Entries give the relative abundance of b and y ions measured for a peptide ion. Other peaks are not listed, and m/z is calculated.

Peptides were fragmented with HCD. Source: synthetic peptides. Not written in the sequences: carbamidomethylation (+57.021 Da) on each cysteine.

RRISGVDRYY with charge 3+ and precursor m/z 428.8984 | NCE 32
• 157.108 — 21 = b2²⁺;
• 182.081 — 39 = y1;
• 213.650 — 4 = b3²⁺;
• 257.166 — 4 = b4²⁺;
• 285.677 — 7 = b5²⁺;
• 313.210 — 5 = b2;
• 335.211 — 11 = b6²⁺;
• 345.145 — 11 = y2;
• 392.725 — 100 = b7²⁺;
• 470.775 — 4 = b8²⁺;
• 501.246 — 33 = y3;
• 564.793 — 5 = y9²⁺;
• 616.273 — 84 = y4;
• 715.341 — 18 = y5;
• 772.362 — 30 = y6;
• 784.442 — 4 = b7;
• 859.394 — 19 = y7;
• 972.479 — 7 = y8

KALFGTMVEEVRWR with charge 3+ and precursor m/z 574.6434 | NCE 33
• 175.119 — 11 = y1;
• 200.139 — 27 = b2;
• 308.688 — 9 = y4²⁺;
• 313.223 — 5 = b3;
• 361.198 — 9 = y2;
• 373.209 — 6 = y5²⁺;
• 460.292 — 2 = b4;
• 487.264 — 3 = y7²⁺;
• 552.785 — 3 = y8²⁺;
• 603.308 — 8 = y9²⁺;
• 603.315 — 8 = b11²⁺;
• 616.368 — 3 = y4;
• 618.361 — 2 = b6;
• 631.819 — 54 = y10²⁺;
• 705.353 — 77 = y11²⁺;
• 745.410 — 2 = y5;
• 749.401 — 5 = b7;
• 761.895 — 100 = y12²⁺;
• 797.414 — 99 = y13²⁺;
• 848.470 — 1 = b8;
• 874.453 — 3 = y6;
• 977.512 — 3 = b9;
• 1106.555 — 2 = b10

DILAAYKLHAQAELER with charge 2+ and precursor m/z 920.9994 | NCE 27
• 175.119 — 21 = y1;
• 229.118 — 28 = b2;
• 304.162 — 4 = y2;
• 342.202 — 39 = b3;
• 413.239 — 44 = b4;
• 417.246 — 14 = y3;
• 484.277 — 50 = b5;
• 533.786 — 2 = y9²⁺;
• 546.288 — 8 = y4;
• 597.833 — 18 = y10²⁺;
• 617.325 — 13 = y5;
• 647.340 — 16 = b6;
• 679.365 — 24 = y11²⁺;
• 712.880 — 3 = b13²⁺;
• 714.883 — 28 = y12²⁺;
• 745.384 — 19 = y6;
• 750.402 — 30 = y13²⁺;
• 769.422 — 2 = b14²⁺;
• 775.435 — 5 = b7;
• 806.944 — 37 = y14²⁺;
• 816.421 — 44 = y7;
• 863.486 — 24 = y15²⁺;
• 888.519 — 41 = b8;
• 953.480 — 100 = y8;
• 1025.578 — 15 = b9;
• 1066.564 — 72 = y9;
• 1096.615 — 8 = b10;
• 1194.659 — 32 = y10;
• 1224.674 — 4 = b11;
• 1357.722 — 19 = y11;
• 1424.753 — 3 = b13;
• 1428.759 — 9 = y12